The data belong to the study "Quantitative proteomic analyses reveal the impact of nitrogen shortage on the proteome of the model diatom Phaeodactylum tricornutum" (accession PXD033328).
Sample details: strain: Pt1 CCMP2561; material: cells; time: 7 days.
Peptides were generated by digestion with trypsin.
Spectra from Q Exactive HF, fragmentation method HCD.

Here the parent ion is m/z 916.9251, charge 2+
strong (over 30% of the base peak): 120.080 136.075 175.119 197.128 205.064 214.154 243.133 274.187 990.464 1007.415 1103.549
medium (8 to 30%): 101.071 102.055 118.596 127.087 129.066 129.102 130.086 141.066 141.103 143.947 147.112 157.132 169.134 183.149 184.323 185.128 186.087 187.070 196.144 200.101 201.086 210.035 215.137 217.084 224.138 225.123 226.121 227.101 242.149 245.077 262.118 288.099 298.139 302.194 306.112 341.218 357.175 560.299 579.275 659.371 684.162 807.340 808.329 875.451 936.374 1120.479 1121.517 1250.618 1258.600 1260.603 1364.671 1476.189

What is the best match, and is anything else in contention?
M[+15.9949]GTYNFLDTDEIIER
Certainty: 0.99
Also possible: none found

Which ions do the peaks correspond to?
Imm-E = 102.055, Imm-F = 120.080, Imm-Y = 136.075, b2-CH4SO = 141.066, y1 = 175.119, b2 = 205.064, b3-H2O = 288.099, b3 = 306.112, y5 = 659.371, y7 = 875.451, y8 = 990.464, y9 = 1103.549, y10 = 1250.618, y11 = 1364.671

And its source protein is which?
shikimate kinase (PHATRDRAFT_49363, B7GAC8), residues 110 to 124.